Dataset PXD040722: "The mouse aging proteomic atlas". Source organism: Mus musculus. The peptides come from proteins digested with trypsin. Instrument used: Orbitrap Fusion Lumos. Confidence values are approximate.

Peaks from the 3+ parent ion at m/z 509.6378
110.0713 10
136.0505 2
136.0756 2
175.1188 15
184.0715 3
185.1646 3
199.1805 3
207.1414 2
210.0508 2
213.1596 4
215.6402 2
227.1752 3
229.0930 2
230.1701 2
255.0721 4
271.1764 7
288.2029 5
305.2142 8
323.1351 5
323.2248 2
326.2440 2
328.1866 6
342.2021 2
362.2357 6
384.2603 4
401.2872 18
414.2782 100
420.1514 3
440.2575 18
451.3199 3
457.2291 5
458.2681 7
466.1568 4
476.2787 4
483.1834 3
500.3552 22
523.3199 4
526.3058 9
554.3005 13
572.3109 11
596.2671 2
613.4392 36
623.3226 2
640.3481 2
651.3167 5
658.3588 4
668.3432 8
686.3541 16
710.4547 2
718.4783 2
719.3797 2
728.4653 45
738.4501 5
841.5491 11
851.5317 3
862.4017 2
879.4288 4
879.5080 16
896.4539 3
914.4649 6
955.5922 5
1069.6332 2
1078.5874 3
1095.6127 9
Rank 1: [+304.2071]-H[+15.9949]NNLDLVIIR - 0.90
Elemental formula: C61[13C]7H116N18[15N]2O19; Theoretical neutral mass: 1525.8901 Da; Mass error: +1.0 ppm; Backbone bonds with an ion: 9 of 9; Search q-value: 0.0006; Organism: Mus musculus; Measured neutral mass: 1525.892 Da
Peaks accounted for: H immonium = 110.0713, y1 = 175.1188, int. LV-CO = 185.1646, int. II-CO = 199.1805, int. LV = 213.1596, int. II = 227.1752, int. NN = 229.0930, y2-NH3 = 271.1764, y2 = 288.2029, whole tag = 305.2142, int. LVI = 326.2440, int. DLV = 328.1866, int. LDL = 342.2021, y3-NH3 = 384.2603, y3 = 401.2872, b1 = 458.2681, y4 = 500.3552, b2-H2O = 554.3005, b2 = 572.3109, y5 = 613.4392, a3 = 658.3588, b3-H2O = 668.3432, b3 = 686.3541, y6-H2O = 710.4547, y6 = 728.4653, y7 = 841.5491, b5-H2O = 896.4539, b5 = 914.4649, y8 = 955.5922, y9 = 1069.6332